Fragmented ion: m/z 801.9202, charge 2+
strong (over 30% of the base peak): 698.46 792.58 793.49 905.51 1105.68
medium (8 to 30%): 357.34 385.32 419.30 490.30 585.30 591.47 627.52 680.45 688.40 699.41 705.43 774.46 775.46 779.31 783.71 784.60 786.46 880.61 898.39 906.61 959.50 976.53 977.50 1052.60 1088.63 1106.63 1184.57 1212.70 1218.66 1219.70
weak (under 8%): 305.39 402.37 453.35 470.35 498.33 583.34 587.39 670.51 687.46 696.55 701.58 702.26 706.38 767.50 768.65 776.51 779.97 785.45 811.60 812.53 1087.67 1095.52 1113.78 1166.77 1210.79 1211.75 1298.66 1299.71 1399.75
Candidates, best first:
1. LDGVIEAISNTANTGK (confident)
Modified residues: none | Mass error: -0.1 ppm | Matched intensity: 72% | Bonds covered: 11 of 15 | Precursor neutral mass: 1601.826 Da
Identified fragments: y3 (305.39) | a4 (357.34) | b4 (385.32) | y4-NH3 (402.37) | y4 (419.30) | y9++ (453.35) | a5 (470.35) | y5 (490.30) | b5 (498.33) | y6 (591.47) | b6 (627.52) | a7 (670.51) | b7-H2O (680.45) | y7-H2O (687.46) | b7 (698.46) | b7 M+1 (699.41) | y7 (705.43) | y7 M+1 (706.38) | y8-H2O (774.46) | y8-NH3 (775.46) | y8-NH3 M+1 (776.51) | y8 (792.58) | b8 (811.60) | b9-H2O (880.61) | b9 (898.39) | y9 (905.51) | y9 M+1 (906.61) | y10-NH3 (959.50) | y10 (976.53) | y10 M+1 (977.50) | y11-H2O (1087.67) | y11-NH3 (1088.63) | b11-H2O (1095.52) | y11 (1105.68) | y11 M+1 (1106.63) | b11 (1113.78) | b12-H2O (1166.77) | b12 (1184.57) | y12 (1218.66) | y12 M+1 (1219.70) | b13 (1298.66) | b14 (1399.75)

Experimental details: The study covers Bathymodiolus thermophilus and Bathymodiolus azoricus. Experimental condition: material: gill tissue. Digestion protease: trypsin. MS2 resolution: low (0.5 m/z tolerance).